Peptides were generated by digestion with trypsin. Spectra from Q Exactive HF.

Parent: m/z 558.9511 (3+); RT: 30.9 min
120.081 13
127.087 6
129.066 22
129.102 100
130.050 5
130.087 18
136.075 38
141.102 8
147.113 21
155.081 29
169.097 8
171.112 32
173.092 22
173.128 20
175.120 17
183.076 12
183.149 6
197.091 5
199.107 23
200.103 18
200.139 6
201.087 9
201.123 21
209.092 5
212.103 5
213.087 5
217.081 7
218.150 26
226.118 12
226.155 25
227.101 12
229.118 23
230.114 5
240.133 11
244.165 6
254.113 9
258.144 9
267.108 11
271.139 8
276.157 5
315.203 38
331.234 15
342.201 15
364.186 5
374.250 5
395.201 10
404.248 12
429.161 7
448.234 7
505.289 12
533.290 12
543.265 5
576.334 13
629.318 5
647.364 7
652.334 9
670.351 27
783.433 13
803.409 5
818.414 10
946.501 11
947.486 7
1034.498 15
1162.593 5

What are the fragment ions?
y(1)+ +K 147.11; y(2)+ +E 276.16; y(3)+ +K 404.25; y(4)+ +E 533.29; y(5)+ +H 670.35; y(6)+ +I 783.43; y(7)+ +Y 946.50; b(2)+ +EA 201.09; y(1)-H2O+ 129.10; y(1)-NH3+ 130.09; y(2)-H2O+ 258.14; y(5)-H2O+ 652.33; y(10)-H2O++ 629.32; b(2)-H2O+ 183.08; b(3)-H2O+ 254.11; a(2)+ 173.09; int. AAQ 271.14; int. SLY 364.19; int. HEK 395.20; immonium Y 136.08

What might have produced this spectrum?
EAAQESLYIHEKEK
Assignment confidence: 0.99

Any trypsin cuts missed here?
1, after K12.

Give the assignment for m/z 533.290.
For m/z 533.290, the assignment is y(4)+: the last 4 residues (EKEK), charge 1+.